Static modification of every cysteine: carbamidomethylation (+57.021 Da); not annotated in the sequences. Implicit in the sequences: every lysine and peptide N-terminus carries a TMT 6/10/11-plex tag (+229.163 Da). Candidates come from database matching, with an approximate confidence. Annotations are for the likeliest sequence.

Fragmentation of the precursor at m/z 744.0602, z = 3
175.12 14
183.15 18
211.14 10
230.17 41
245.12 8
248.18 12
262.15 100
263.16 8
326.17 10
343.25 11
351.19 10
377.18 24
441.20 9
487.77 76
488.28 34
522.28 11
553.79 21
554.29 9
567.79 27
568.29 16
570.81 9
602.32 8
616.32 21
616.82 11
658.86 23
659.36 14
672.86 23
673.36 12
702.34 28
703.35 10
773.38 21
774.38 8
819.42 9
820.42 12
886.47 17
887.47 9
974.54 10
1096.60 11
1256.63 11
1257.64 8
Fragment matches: no assignments
Assignment: not identified

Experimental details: Biological source: Mus musculus. Fragments were measured at unit resolution, so match them within 0.5 m/z.